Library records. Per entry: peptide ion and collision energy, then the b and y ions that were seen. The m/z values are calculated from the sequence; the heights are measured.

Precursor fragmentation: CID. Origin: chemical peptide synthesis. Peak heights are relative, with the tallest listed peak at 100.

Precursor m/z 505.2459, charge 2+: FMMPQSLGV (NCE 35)
175.1077 14 y2
279.1162 27 b2
288.1918 11 y3
375.2238 47 y4
410.1566 65 b3
600.3351 100 y6
635.2680 62 b5
722.3000 13 b6
731.3756 5 y7
835.3841 41 b7
862.4161 3 y8
892.4056 41 b8

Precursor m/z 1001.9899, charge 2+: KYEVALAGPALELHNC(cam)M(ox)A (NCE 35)
292.1656 2 b2
397.1210 4 y3
421.2082 4 b3
465.2582 1 b9++
511.1639 7 y4
520.2766 7 b4
557.3188 1 b11++
586.2654 1 y10++
591.3137 15 b5
648.2228 20 y5
650.2947 1 y12++
678.3821 1 b13++
704.3978 34 b6
742.3552 1 y14++
746.9116 3 b14++
761.3069 23 y6
775.4349 69 b7
791.8895 1 y15++
803.9330 4 b15++
832.4564 35 b8
856.4108 2 y16++
883.9484 15 b16++
890.3495 18 y7
929.5091 3 b9
937.9424 4 y17++
957.4661 28 b17++
1003.4336 1 y8
1074.4707 2 y9
1113.6302 20 b11
1171.5234 45 y10
1228.5449 100 y11
1242.6729 20 b12
1299.5820 49 y12
1355.7570 15 b13
1412.6661 18 y13
1483.7032 17 y14
1492.8158 15 b14
1582.7716 6 y15
1606.8588 4 b15
1711.8142 2 y16
1766.8894 1 b16
1874.8776 1 y17

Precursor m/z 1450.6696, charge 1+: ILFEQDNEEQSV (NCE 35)
462.2195 1 y4
503.2864 4 b4
631.3450 11 b5
705.3050 6 y6
746.3719 22 b6
820.3319 2 y7
860.4149 17 b7
948.3905 18 y8
989.4575 59 b8
1077.4331 15 y9
1118.5000 59 b9
1224.5015 34 y10
1246.5586 100 b10
1333.5907 78 b11
1337.5856 1 y11